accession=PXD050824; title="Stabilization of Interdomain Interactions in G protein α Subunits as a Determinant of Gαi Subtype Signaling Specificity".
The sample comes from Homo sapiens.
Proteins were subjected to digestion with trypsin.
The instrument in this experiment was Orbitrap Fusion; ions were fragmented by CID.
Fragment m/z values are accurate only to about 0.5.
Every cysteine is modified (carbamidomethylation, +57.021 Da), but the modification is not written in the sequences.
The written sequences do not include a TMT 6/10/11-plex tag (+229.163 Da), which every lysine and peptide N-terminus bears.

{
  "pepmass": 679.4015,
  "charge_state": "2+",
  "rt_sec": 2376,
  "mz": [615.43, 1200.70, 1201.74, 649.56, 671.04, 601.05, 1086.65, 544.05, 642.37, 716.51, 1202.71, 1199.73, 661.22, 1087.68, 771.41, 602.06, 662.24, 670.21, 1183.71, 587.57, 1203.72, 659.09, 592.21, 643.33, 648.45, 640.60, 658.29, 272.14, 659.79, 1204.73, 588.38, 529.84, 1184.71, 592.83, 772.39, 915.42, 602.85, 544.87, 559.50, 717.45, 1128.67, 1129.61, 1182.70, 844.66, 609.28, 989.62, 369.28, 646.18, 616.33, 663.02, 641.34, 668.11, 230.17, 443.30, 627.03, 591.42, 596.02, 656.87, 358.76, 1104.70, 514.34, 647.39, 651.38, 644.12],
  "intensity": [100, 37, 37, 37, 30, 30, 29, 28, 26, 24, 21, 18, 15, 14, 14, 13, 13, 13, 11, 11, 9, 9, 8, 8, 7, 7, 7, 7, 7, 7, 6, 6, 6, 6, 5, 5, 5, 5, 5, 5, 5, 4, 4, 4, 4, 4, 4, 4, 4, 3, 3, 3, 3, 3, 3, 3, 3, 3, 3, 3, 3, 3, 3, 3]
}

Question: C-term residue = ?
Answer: It is arginine (R).

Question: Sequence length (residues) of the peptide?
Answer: The peptide is 9 residues long.

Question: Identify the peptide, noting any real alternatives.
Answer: KEGAAGNPR, secure, 98%

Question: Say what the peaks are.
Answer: 272.14 = y2 +PR | 443.30 = y4 +GN | 514.34 = y5 +A | 642.37 = y7 +GA | 771.41 = y8 +E | 587.57 = b1 +K | 716.51 = b2 +E | 844.66 = b4 +GA | 1086.65 = b7 +AGN | 544.05 = b7^2 | 1183.71 = b8 +P | 369.28 = y3-NH3 | 559.50 = a1 | 670.21 = precursor-H2O^2 | 643.33 = y7 iso1 | 717.45 = b2 iso1 | 772.39 = y8 iso1 | 1087.68 = b7 iso1 | 1184.71 = b8 iso1